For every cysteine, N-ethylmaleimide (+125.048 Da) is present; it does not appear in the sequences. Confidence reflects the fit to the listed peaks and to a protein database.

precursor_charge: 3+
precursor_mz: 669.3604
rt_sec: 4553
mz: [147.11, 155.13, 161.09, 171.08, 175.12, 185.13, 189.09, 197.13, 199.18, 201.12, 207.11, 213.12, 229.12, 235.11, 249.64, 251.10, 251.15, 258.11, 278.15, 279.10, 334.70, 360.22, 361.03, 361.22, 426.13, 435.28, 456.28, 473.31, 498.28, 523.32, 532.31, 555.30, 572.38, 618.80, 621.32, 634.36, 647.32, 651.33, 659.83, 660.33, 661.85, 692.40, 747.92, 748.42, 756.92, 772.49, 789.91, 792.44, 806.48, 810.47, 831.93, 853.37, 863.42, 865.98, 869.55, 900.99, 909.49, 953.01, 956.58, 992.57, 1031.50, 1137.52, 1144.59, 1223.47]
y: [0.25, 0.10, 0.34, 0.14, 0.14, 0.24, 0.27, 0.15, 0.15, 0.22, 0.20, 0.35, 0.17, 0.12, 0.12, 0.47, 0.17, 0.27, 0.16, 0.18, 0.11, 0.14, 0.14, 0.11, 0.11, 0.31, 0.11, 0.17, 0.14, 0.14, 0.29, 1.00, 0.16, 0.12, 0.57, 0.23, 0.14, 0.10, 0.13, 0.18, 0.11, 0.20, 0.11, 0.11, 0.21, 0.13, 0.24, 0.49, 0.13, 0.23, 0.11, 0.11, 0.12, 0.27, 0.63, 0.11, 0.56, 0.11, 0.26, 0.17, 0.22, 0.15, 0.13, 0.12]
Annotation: 147.11 y1, 161.09 a2, 171.08 b2-H2O, 189.09 b2, 201.12 internal-SL, 207.11 internal-SF-CO, 235.11 internal-SF, 258.11 b3-H2O, 360.22 y4, 435.28 y9++, 456.28 y5-NH3, 473.31 y5, 572.38 y6, 692.40 y14++, 747.92 y15-H2O++, 748.42 y15-H2O++ iso1, 756.92 y15++, 772.49 y8, 792.44 y16++, 865.98 y17++, 869.55 y9, 900.99 y18-NH3++, 909.49 y18++, 953.01 y19++, 956.58 y10, 1137.52 b11
Best match: TSSFAEGNKQSPSLVLGGVK
Confidence in the match: near certain
Also possible: n/a
Mods: none
Calculated monoisotopic mass: 2005.0480 Da
Error: +5.7 ppm
Bond coverage: 13 of 19
Source protein: Protein kinase shaggy (sgg, P18431)
Position in protein: 7-26
Species: Drosophila melanogaster
Measured neutral mass: 2005.059 Da
Residues the ladder does not order: G7-Q10, S13-L14, G17-V19

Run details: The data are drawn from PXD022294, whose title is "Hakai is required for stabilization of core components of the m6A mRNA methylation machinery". This sample is of Drosophila melanogaster origin. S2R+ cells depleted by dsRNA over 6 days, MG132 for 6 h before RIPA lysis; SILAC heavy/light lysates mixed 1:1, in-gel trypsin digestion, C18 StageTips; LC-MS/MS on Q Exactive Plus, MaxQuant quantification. Sample conditions: strain: S2R+; material: cells; silac mix: Hakai knockdown (heavy) vs lacZ control knockdown (light), forward. Proteins were subjected to digestion with trypsin. Instrument: Q Exactive Plus; fragmentation: HCD.